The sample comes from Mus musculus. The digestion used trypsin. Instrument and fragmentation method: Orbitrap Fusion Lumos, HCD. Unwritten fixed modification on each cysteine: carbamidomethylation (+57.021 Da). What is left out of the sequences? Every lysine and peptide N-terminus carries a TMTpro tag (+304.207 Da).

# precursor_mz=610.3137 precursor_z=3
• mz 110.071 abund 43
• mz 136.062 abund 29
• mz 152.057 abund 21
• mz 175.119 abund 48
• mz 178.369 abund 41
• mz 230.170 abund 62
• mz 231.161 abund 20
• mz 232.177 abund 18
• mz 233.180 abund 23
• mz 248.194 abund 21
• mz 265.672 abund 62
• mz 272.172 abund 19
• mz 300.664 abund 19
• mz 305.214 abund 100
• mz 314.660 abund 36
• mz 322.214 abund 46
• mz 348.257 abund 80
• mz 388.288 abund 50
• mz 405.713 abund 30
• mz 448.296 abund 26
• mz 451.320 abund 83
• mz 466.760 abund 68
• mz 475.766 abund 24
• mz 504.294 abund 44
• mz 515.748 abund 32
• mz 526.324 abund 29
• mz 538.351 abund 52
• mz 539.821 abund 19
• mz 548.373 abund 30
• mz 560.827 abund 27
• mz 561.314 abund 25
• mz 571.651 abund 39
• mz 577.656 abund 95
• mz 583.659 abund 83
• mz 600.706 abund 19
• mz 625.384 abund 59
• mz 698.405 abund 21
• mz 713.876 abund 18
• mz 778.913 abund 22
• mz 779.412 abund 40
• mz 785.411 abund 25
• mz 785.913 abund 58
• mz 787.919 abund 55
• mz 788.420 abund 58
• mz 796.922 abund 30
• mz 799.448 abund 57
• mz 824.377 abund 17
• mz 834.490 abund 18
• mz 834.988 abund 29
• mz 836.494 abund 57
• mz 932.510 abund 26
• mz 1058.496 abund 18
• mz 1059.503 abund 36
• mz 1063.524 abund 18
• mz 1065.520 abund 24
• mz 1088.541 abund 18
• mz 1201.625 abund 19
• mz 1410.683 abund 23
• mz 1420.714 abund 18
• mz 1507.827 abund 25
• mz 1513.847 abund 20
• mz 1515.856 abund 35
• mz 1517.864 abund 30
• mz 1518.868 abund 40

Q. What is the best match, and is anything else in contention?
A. {"RS[+79.9663]ISSDSSSSK": "99%"}

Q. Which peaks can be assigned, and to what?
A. 231.161 b1^2; 265.672 b2-H3PO4^2; 305.214 intact tag; 314.660 b2^2; 322.214 b3-H3PO4^2; 405.713 b4-H2O^2; 451.320 y1; 466.760 b6-H3PO4^2; 515.748 b6^2; 538.351 y2; 577.656 precursor-H3PO4^3; 625.384 y3; 799.448 y5; 932.510 b6-H3PO4; 1088.541 y8; 1201.625 y9

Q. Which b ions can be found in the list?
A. b1, b2 and b6.

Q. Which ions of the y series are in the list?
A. y1, y2, y3, y5, y8 and y9.